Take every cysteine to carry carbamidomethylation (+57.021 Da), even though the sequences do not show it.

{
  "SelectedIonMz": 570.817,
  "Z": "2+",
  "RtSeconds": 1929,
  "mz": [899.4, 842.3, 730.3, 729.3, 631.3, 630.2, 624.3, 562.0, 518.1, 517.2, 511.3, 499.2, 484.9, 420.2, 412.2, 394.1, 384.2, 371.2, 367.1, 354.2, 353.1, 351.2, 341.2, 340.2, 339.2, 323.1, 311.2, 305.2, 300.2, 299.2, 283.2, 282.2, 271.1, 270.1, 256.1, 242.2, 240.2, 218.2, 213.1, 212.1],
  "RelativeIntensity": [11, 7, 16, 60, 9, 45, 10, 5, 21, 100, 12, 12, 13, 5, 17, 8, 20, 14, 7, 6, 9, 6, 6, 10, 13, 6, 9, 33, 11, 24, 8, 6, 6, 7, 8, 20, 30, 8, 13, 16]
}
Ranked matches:
  TAS[Dehydrated]GIVLPDSAK | 75%
  T[Dehydrated]ASGIVLPDSAK | 15%
These differ only in where the modification sits.
From protein: Co-chaperonin GroES (groES, P28599)
Protein's organism: Bacillus subtilis
Neutral mass: 1139.619 Da
Interpreted peaks for the leading candidate: 218.2 (y_2), 305.2 (y_3), 420.2 (y_4), 517.2 (y_5), 630.2 (y_6), 729.3 (y_7), 842.3 (y_8), 899.4 (y_9), 484.9 (y_10^2), 242.2 (b_3), 299.2 (b_4), 412.2 (b_5), 511.3 (b_6), 624.3 (b_7), 499.2 (y_5-18), 282.2 (b_4-17), 394.1 (b_5-18), 384.2 (a_5), 562.0 (precursor-18^2), 518.1 (y_5 M+1), 631.3 (y_6 M+1), 730.3 (y_7 M+1)

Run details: Sample source (organism): Bacillus subtilis subsp. subtilis NCIB 3610 = ATCC 6051 = DSM 10. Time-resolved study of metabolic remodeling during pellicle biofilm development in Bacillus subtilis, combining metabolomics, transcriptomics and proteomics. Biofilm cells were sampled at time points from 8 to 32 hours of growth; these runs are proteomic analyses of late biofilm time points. Sample details: strain: NCIB 3610; material: pellicle biofilm cells; time: 28 h. Proteins were cut into peptides with trypsin. Acquired with HCD fragmentation. MS2 resolution: low (0.5 m/z tolerance).